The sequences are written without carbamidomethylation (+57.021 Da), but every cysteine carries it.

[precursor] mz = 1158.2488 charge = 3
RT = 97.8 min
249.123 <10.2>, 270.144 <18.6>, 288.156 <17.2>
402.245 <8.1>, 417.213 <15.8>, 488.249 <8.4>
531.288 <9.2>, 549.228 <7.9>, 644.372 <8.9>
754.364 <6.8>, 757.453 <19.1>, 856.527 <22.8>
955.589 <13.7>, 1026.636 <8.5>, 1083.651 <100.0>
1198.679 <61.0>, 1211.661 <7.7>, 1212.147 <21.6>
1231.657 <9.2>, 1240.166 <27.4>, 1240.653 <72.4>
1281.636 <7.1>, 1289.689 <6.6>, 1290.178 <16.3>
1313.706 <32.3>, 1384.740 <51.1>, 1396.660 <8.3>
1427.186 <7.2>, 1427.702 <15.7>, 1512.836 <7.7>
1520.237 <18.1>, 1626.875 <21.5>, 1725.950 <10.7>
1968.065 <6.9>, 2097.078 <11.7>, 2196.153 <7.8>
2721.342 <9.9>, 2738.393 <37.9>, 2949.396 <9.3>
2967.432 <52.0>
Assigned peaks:
402.245: y3+ +NLR
531.288: y4+ +E
644.372: y5+ +L
757.453: y6+ +L
856.527: y7+ +V
955.589: y8+ +V
1026.636: y9+ +A
1083.651: y10+ +G
1198.679: y11+ +N[Deamidated]
1313.706: y12+ +D
1384.740: y13+ +A
1512.836: y14+ +K
1626.875: y15+ +N
1725.950: y16+ +V
1968.065: y18+ +EI
1240.166: y23++
1289.689: y24++ +V
2738.393: y25+ +C
2967.432: y27+ +ND
288.156: b3+ +SVT
1231.657: y23-NH3++
2721.342: y25-NH3+
270.144: b3-H2O+
417.213: b4-H2O+
488.249: b5-H2O+
249.123: int. TF
Suggested sequence: SVTFANDCVGPEVEEIVNKADN[Deamidated]GAVVLLENLR
Posterior probability: 99%
Modifications: deamidation on N22
Calculated mass: 3471.7192 Da
Precursor error: +1.6 ppm
Cleavages seen: 20 of 31
Protein: Phosphoglycerate kinase (SMACR_03048, A0A8S8ZW14)
Neutral mass: 3471.725 Da

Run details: Organism: Sordaria macrospora. Sample details: strain: R19027 (wild type); genotype: wild type; genome: PRJNA391581; material: mycelium; time: 7 days; medium: BMM liquid medium; method: trypsin digestion, pH 8. Digestion was done with trypsin.